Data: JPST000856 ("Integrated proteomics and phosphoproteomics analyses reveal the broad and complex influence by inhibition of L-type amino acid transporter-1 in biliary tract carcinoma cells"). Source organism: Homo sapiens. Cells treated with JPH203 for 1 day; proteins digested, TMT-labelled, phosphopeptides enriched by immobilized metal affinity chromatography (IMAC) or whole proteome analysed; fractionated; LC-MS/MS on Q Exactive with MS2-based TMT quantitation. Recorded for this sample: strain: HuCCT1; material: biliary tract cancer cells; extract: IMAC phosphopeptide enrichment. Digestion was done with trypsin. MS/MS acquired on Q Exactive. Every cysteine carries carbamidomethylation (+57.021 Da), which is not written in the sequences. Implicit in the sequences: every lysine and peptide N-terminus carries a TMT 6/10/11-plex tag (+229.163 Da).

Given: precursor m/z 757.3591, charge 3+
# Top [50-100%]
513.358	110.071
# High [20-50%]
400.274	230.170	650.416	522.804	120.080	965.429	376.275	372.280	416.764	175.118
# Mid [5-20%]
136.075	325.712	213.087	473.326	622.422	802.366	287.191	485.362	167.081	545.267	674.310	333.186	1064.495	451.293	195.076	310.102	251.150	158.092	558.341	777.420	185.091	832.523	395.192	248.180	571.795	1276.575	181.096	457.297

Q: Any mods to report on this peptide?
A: Yes. Modification entry: phosphorylation on S6 and oxidation on M13.

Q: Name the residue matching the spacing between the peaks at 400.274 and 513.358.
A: For a gap of 113.084, the match is leucine or isoleucine (L/I), with residue mass 113.084.

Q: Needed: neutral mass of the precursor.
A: (m/z − 1.00728) × 3 = 2269.055 Da.

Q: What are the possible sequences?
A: {"GILHLS[+79.9663]PDVYQEM[+15.9949]EASR": 0.98}

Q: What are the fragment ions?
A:
ion	m/z
H immonium	110.071
Y immonium	136.075
y1-NH3	158.092
y1	175.118
internal PD-CO	185.091
internal PD	213.087
intact tag	230.170
internal LH	251.150
b1	287.191
b4++	325.712
y3	333.186
a2	372.280
b2	400.274
b6-H3PO4++	416.764
a3	485.362
b3	513.358
b8-H3PO4++	522.804
y5-CH4SO	545.267
b8++	571.795
a4	622.422
b4	650.416
y6-CH4SO	674.310
y7-CH4SO	802.366
b6-H3PO4	832.523
y8-CH4SO	965.429
y9-CH4SO	1064.495
y11-CH4SO	1276.575

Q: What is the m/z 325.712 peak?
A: m/z 325.712 is b4++: the first 4 residues (GILH), charge 2+.

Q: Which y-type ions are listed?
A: y1 and y3.

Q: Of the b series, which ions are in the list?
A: b1, b2, b3, b4 and b8.